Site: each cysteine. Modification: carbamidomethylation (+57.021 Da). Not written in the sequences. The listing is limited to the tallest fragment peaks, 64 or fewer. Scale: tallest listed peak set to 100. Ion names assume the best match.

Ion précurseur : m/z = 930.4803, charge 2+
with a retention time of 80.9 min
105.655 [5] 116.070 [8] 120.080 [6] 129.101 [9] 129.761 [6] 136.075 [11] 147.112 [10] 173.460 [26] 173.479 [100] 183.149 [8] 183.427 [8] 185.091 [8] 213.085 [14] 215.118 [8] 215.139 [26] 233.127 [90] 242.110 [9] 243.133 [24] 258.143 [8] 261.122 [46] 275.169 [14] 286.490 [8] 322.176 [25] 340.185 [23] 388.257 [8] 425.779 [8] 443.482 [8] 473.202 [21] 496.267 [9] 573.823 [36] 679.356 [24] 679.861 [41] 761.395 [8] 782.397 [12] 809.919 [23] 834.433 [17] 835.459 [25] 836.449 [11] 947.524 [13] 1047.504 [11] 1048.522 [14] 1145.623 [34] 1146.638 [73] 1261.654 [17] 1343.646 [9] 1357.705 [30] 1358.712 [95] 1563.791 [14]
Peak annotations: y1+ +K at 147.112; y2+ +Q at 275.169; y3+ +I at 388.257; y7+ at 834.433; y8+ +I at 947.524; y10+ +PT at 1145.623; y12+ +PD at 1357.705; y12++ at 679.356; b2+ +EL at 243.133; b3+ +P at 340.185; y1-H2O+ at 129.101; y2-NH3+ at 258.143; b3-H2O+ at 322.176; a2+ at 215.139; PYPD internal at 473.202; Imm-F at 120.080; Imm-Y at 136.075
Candidate: ELPYPDPTIGQFNIQK, 0.99
Calculated monoisotopic mass: 1858.9465 Da | Matched intensity: 28% | Bond coverage: 9 of 15 | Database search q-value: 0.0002 | Precursor neutral mass: 1858.946 Da | Stretches of unproven order: E1-L2, P5-D6, P7-T8, G10-N13

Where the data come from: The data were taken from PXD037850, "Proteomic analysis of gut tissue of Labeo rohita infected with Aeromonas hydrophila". The sample analysed here came from Labeo rohita. The proteins underwent trypsin digestion. Run on Orbitrap Fusion, fragmented with HCD.